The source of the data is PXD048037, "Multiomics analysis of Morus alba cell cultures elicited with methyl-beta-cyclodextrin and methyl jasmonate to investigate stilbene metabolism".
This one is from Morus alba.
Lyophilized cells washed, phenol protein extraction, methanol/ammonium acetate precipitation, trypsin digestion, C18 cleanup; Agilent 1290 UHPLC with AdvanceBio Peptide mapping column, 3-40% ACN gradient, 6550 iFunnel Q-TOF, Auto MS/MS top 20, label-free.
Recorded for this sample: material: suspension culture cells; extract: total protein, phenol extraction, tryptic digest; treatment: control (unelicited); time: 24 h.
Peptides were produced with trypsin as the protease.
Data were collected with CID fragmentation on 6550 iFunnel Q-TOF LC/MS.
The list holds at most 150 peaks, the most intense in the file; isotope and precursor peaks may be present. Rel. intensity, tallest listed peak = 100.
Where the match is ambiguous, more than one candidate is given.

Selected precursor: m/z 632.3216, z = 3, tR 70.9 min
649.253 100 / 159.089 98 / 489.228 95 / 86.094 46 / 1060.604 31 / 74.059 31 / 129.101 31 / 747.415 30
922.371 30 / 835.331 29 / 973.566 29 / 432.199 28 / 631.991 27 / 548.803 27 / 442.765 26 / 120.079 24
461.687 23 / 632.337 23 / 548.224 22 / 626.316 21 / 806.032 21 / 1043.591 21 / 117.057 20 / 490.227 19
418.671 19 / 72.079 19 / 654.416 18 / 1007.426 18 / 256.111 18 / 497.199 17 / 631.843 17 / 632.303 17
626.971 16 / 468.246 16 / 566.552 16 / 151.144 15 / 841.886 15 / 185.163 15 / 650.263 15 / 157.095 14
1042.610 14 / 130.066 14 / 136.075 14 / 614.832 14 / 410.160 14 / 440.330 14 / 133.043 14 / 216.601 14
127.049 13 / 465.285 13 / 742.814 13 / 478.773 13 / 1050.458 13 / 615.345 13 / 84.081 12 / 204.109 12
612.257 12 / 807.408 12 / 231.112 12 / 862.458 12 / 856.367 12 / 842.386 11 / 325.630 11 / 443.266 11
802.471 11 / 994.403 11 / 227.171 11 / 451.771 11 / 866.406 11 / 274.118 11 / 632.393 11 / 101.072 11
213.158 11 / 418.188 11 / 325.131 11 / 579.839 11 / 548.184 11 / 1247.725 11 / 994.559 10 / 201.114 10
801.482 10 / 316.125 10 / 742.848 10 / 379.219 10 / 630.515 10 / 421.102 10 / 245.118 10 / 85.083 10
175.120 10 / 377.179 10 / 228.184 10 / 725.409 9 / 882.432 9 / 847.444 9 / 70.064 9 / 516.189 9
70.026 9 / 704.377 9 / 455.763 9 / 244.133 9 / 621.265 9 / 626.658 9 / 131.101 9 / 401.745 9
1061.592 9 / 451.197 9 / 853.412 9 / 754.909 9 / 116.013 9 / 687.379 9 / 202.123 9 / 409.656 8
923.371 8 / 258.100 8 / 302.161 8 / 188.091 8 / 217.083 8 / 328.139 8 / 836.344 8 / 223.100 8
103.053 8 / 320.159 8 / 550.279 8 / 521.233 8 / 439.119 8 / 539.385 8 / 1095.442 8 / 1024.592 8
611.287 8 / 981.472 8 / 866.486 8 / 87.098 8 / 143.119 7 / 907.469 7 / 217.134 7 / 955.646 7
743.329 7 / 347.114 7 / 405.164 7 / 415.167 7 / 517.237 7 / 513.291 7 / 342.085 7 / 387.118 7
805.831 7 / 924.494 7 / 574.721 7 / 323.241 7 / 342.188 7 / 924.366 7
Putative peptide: KLVVVDFTASWC[Carbamidomethyl]GPC[Carbamidomethyl]R
How sure: fairly high, 90%
PTMs: carbamidomethylation on C12 and carbamidomethylation on C15
Formula: C84H131N23O23S2
Monoisotopic mass: 1893.9230 Da
Explained intensity: 45%
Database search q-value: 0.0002
Observed mass: 1893.943 Da
Residues the ladder does not order: K1-V4, P14-C15
Fragment ions:
m/z 70.064: imm(P)
m/z 72.079: imm(V)
m/z 74.059: imm(T)
m/z 84.081: imm(K-NH3)
m/z 86.094: imm(L/I)
m/z 87.098: imm(L/I) isotope
m/z 120.079: imm(F)
m/z 133.043: imm(C(cam))
m/z 159.089: imm(W)
m/z 175.120: y(1)
m/z 185.163: int(LV-CO)
m/z 213.158: int(LV)
m/z 216.601: y(3)++
m/z 245.118: y(4)++
m/z 274.118: int(SW)
m/z 320.159: int(FTA)
m/z 323.241: b(3)-H2O
m/z 325.131: y(5)++
m/z 409.656: y(6)-NH3++
m/z 432.199: y(3)
m/z 440.330: b(4)
m/z 442.765: b(8)-H2O++
m/z 443.266: b(8)-H2O++ isotope
m/z 451.771: b(8)++
m/z 461.687: y(7)++
m/z 478.773: b(9)-NH3++
m/z 489.228: y(4)
m/z 490.227: y(4) isotope
m/z 497.199: y(8)++
m/z 539.385: b(5)
m/z 612.257: y(10)-H2O++
m/z 614.832: b(11)-H2O++
m/z 621.265: y(10)++
m/z 626.316: parent-H2O+++
m/z 649.253: y(5)
m/z 654.416: b(6)
m/z 801.482: b(7)
m/z 835.331: y(6)
m/z 922.371: y(7)
m/z 923.371: y(7) isotope
m/z 924.366: y(7) 2nd isotope
m/z 973.566: b(9)
m/z 1042.610: b(10)-H2O
m/z 1043.591: b(10)-NH3
m/z 1060.604: b(10)